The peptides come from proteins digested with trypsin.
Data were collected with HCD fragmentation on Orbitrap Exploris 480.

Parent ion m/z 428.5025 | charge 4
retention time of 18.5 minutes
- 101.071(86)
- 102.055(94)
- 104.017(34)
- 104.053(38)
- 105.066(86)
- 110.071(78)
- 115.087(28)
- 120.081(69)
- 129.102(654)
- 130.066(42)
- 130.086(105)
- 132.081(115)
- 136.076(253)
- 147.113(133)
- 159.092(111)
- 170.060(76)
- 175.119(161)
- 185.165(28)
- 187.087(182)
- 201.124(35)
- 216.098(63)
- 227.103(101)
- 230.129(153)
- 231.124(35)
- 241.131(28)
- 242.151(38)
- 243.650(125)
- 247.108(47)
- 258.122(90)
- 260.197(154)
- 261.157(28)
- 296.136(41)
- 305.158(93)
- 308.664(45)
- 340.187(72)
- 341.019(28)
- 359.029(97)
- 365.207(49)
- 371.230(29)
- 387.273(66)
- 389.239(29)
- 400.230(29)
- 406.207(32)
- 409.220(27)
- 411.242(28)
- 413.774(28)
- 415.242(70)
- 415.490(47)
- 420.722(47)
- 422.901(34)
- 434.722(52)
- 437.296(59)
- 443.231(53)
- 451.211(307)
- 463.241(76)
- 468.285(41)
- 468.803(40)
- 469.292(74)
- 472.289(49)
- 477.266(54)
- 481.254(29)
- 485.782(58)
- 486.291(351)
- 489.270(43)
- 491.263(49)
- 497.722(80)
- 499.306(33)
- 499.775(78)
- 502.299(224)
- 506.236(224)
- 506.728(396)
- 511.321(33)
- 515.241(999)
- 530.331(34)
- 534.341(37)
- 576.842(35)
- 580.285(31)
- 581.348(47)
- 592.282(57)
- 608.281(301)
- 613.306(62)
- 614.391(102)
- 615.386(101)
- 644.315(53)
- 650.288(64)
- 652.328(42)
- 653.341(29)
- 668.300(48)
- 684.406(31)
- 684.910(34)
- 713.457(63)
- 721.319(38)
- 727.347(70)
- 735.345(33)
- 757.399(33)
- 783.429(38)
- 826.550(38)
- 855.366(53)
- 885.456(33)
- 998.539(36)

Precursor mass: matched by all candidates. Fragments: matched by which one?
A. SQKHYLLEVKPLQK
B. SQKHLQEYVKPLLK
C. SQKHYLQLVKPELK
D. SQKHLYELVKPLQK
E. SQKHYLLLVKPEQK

C fits best.

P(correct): 99%
Marked peaks:
m/z 147.11: y1
m/z 260.20: y2
m/z 389.24: y3
m/z 486.29: y4
m/z 243.65: y4^2
m/z 614.39: y5
m/z 713.46: y6
m/z 413.77: y7^2
m/z 534.34: y9^2
m/z 684.41: y11^2
m/z 499.31: y12^3
m/z 216.10: b2
m/z 481.25: b4
m/z 241.13: b4^2
m/z 644.32: b5
m/z 757.40: b6
m/z 885.46: b7
m/z 443.23: b7^2
m/z 998.54: b8
m/z 499.78: b8^2
m/z 129.10: y1-H2O
m/z 130.09: y1-NH3
m/z 371.23: y3-H2O
m/z 468.29: y4-H2O
m/z 469.29: y8-NH3^2
m/z 463.24: b4-H2O
m/z 434.72: b7-NH3^2
m/z 491.26: b8-NH3^2
m/z 340.19: internal PEL
m/z 101.07: Imm-Q
m/z 102.06: Imm-E
m/z 110.07: Imm-H
m/z 136.08: Imm-Y
m/z 684.91: y11^2 M+1
Likely also present: AGHTEATIDLVR (3+), giving y1 175.12, y3 387.27, y4 502.30, y5 615.39, b7 668.30